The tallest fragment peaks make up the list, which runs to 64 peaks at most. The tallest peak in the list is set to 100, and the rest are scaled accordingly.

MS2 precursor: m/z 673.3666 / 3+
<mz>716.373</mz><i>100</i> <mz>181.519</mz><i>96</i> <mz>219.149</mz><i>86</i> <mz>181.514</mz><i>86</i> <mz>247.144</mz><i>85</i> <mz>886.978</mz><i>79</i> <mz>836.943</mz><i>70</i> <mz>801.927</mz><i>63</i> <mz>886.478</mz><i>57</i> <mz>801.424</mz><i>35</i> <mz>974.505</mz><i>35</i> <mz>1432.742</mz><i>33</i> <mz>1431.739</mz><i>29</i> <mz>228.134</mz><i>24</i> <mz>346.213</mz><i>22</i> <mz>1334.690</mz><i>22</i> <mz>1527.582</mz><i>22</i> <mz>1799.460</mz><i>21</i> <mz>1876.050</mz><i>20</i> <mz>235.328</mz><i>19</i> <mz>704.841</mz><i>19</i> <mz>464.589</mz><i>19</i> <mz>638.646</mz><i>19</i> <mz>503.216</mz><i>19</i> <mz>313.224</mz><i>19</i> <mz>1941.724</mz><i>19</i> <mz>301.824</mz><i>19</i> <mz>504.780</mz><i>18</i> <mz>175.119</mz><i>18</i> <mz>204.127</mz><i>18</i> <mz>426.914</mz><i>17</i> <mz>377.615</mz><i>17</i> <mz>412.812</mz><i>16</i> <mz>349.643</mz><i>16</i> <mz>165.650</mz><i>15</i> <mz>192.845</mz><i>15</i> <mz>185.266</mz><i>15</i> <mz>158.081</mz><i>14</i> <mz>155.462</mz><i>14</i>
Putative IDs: {"VFVAGLPFNVDWQELKR": "good"}
Modifications: none
Bonds covered: 7 of 16
Source protein: RRM domain-containing protein (CHLRE_17g725301v5, A0A2K3CQK5)
Taxon: Chlamydomonas reinhardtii
Observed mass: 2017.078 Da
Matched peaks: 175.119 y1 +R, 974.505 y7, 1334.690 y10 +FNV, 1431.739 y11 +P, 716.373 y11^2, 801.424 y13^2 +GL, 836.943 y14^2 +A, 886.478 y15^2 +V, 247.144 b2 +VF, 346.213 b3 +V, 219.149 a2, 228.134 VAG internal, 801.927 y13^2 isotope, 886.978 y15^2 isotope, 1432.742 y11 isotope

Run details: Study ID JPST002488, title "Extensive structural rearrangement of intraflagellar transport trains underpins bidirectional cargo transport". The sample was obtained from Chlamydomonas reinhardtii. Sample details: strain: CC-4422 (dhc1b-3, mt+); genotype: dhc1b-3 temperature-sensitive dynein-2 heavy chain mutant; material: cilia; treatment: 34 °C for 10 hours, in situ DSSO cross-linking; medium: Tris-acetate-phosphate (TAP); extract: DSSO cross-linked peptides, size exclusion chromatography fraction; fraction: SEC C4. For digestion, trypsin was used. Analysis was carried out on Orbitrap Eclipse.